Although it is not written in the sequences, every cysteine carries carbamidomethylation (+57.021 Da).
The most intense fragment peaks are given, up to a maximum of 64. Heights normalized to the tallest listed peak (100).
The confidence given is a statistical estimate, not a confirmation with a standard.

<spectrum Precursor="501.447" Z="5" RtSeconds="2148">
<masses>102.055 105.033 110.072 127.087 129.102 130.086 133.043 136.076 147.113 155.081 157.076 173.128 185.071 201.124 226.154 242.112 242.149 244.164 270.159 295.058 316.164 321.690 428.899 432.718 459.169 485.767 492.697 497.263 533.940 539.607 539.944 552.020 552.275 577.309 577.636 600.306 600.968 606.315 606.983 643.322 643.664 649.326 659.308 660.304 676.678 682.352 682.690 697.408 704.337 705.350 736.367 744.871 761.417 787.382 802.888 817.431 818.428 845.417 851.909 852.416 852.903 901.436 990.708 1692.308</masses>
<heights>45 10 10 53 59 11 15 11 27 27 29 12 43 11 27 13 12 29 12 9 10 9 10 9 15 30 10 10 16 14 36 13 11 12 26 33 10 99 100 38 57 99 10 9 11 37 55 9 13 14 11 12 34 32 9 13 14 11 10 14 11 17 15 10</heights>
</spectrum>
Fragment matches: 147.113 y(1), 244.164 y(2), 539.607 y(14)(3+), 577.309 y(15)(3+), 606.315 y(16)(3+), 649.326 y(17)(3+), 682.352 y(18)(3+), 155.081 b(2), 242.112 b(3), 459.169 b(5), 129.102 y(1)-H2O, 130.086 y(1)-NH3, 226.154 y(2)-H2O, 242.149 y(4)-H2O(2+), 127.087 a(2), 102.055 imm. E, 133.043 imm. C(cam), 682.690 y(18)(3+)+i
Call: GPSGCVESLEVTCRRADAGEKPK
Match confidence: probable
Close rivals: none
Matched intensity: 43%
Organism: Homo sapiens
Residues the ladder does not order: G1-P2, G4-C5, E10-K21

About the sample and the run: Sampled organism(s): Homo sapiens. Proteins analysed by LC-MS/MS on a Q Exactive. Protease: trypsin. Tandem mass spectra were obtained by HCD.